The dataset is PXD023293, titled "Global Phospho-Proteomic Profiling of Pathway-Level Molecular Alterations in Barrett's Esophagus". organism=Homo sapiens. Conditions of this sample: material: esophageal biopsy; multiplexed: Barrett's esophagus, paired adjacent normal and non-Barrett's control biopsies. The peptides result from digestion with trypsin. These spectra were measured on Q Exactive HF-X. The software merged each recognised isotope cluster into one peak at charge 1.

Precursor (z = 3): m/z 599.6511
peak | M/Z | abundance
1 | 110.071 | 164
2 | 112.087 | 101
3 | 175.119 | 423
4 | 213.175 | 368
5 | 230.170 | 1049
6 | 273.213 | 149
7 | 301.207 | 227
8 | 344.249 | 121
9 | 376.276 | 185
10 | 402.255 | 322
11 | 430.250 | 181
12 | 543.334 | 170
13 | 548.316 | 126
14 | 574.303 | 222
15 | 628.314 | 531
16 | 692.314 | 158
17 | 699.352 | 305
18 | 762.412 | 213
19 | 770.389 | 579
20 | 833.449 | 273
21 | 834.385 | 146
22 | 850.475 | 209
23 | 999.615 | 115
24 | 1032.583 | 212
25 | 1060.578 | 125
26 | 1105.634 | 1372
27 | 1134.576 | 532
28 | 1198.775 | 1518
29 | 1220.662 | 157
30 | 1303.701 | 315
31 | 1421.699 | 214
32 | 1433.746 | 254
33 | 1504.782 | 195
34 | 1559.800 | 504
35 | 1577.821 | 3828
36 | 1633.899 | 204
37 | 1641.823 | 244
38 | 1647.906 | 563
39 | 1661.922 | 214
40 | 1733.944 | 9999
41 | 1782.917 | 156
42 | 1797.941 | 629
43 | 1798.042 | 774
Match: [TMT6plex]-AEM[Oxidation]DAAIASC[Carbamidomethyl]K[TMT6plex]R [high]
PTMs: a TMT 6/10/11-plex tag on the N-terminus, oxidation on M3, carbamidomethylation on C10 and a TMT 6/10/11-plex tag on K11
Molecular formula: C68[13C]8H131N19[15N]2O24S2
Monoisotopic mass: 1795.9326 Da
Error: -0.6 ppm
Matched intensity: 24%
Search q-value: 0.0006
Organism: Homo sapiens
Observed mass: 1795.931 Da
Peak annotations:
112.087  imm. R-NH3
175.119  y1
230.170  tag ion
273.213  a1
301.207  b1
402.255  a2
430.250  b2
628.314  b4-CH4SO
692.314  b4
699.352  b5-CH4SO
762.412  y4-NH3
770.389  b6-CH4SO
833.449  y5-NH3
834.385  b6
850.475  y5
1105.634  y8
1220.662  y9
1303.701  y10-CH4SO